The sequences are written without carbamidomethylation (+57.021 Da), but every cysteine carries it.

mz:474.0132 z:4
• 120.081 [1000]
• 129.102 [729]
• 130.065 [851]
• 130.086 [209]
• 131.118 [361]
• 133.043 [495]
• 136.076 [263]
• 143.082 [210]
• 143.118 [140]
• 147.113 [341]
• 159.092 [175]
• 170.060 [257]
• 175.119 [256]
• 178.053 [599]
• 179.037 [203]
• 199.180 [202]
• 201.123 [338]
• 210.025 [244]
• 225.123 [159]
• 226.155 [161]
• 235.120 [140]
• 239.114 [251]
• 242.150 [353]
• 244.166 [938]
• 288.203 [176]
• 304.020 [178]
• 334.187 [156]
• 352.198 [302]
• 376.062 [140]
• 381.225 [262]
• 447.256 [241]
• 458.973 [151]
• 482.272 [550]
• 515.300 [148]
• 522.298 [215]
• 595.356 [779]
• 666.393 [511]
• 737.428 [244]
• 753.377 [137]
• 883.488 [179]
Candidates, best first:
* LQDDGIKLLCAALTHPK, very strong
Chemical formula: C83H141N23O25S; Theoretical neutral mass: 1892.0190 Da; Precursor mass error: +2.5 ppm; Explained intensity: 50%; Bonds covered: 9 of 16; Measured neutral mass: 1892.024 Da
Peak identities:
  244.17 y2
  595.36 y5
  129.10 y1-H2O
  482.27 y4
  666.39 y6
  133.04 imm. C(cam)
  242.15 b2
  147.11 y1
  352.20 internal LTH
  381.23 y3
  737.43 y7
  130.09 y1-NH3
  883.49 b8
  226.16 y2-H2O
  225.12 b2-NH3
  334.19 internal LTH-H2O
  515.30 internal KLLC
  753.38 b7-NH3

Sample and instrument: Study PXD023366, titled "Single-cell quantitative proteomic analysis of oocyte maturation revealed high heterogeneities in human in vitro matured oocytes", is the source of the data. The sample derives from Homo sapiens. The sample was digested using trypsin. Instrument: Q Exactive HF, HCD.